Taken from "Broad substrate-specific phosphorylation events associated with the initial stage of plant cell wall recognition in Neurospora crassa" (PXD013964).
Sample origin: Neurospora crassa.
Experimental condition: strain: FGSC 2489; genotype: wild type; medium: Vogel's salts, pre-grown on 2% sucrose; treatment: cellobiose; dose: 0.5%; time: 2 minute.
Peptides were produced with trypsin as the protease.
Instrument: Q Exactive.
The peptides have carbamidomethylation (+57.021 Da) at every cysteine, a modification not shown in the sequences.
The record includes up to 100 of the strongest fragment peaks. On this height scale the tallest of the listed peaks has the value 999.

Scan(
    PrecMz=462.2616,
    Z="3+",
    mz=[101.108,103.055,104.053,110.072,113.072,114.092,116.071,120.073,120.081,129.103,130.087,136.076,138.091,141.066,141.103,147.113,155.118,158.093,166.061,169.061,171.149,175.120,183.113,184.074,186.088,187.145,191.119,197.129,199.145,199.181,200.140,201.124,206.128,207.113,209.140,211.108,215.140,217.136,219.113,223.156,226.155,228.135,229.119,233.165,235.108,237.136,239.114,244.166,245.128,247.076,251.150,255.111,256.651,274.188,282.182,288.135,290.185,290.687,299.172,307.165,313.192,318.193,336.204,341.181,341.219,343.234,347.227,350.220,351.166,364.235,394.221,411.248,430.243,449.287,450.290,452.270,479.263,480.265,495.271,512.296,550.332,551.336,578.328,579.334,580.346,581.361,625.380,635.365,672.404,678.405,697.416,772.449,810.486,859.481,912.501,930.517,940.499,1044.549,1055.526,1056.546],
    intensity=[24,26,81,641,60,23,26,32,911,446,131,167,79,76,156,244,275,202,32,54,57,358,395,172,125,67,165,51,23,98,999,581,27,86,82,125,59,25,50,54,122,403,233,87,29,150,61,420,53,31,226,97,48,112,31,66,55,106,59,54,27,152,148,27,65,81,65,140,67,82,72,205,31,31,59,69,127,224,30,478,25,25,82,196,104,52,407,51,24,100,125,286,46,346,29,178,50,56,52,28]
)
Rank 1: NLLNASFLTHVR
ID confidence: almost certain, 99%
Not ruled out: -
Chemical formula: C62H101N19O17
Theoretical neutral mass: 1383.7623 Da
Precursor error: +0.5 ppm
Share of listed intensity explained: 48%
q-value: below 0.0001
Precursor neutral mass: 1383.763 Da
Order not fixed by the main ion series: N1-L2
Peak assignments: 110.072 imm. H | 120.081 imm. F | 158.093 y1-NH3 | 175.120 y1 | 186.088 internal NA | 187.145 internal LT-CO | 197.129 internal LT-H2O | 200.140 a2 | 206.128 y3^2+ | 207.113 internal SF-CO | 209.140 internal HV-CO | 211.108 b2-NH3 | 215.140 internal LT | 228.135 b2 | 235.108 internal SF | 237.136 internal HV | 239.114 internal TH | 256.651 y4^2+ | 274.188 y2 | 299.172 internal LNA | 313.192 y5^2+ | 341.219 b3 | 394.221 y3-NH3 | 411.248 y3 | 430.243 y7^2+ | 495.271 y4-NH3 | 512.296 y4 | 625.380 y5 | 772.449 y6 | 859.481 y7 | 912.501 y8-H2O | 930.517 y8